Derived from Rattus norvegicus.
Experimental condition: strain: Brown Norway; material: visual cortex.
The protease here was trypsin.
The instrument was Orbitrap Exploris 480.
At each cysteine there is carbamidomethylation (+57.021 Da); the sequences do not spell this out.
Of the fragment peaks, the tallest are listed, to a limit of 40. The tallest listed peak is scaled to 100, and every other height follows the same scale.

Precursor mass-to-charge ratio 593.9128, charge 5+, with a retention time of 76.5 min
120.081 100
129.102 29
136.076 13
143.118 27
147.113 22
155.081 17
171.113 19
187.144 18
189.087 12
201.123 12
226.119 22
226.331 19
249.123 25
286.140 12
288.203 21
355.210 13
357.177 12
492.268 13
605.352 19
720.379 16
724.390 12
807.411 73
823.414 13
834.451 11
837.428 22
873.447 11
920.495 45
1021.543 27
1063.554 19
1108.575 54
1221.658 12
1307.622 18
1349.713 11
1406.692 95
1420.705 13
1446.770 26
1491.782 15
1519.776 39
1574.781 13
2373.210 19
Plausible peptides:
1. VADALAKAADHVEDLPGALSTLSDLHAHK (0.99)
Molecular formula: C129H209N37O43
Mass error: -1.0 ppm
Intensity explained: 69%
Bonds covered: 18 of 28
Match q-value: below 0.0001
Stretches of unproven order: V1-A2, L5-H11, V12-D14, A27-H28
Peak assignments: y1-H2O = 129.10; a2 = 143.12; y1 = 147.11; internal PG = 155.08; b2 = 171.11; internal ST = 189.09; internal LS = 201.12; internal PGA = 226.12; b3 = 286.14; y3 = 355.21; b4 = 357.18; y4 = 492.27; y5 = 605.35; y6 = 720.38; y7 = 807.41; b17^2 = 837.43; y8 = 920.50; y9 = 1021.54; b11 = 1063.55; y10 = 1108.58; y11 = 1221.66; y13 = 1349.71; b14 = 1406.69; y14 = 1446.77; a15 = 1491.78; b15 = 1519.78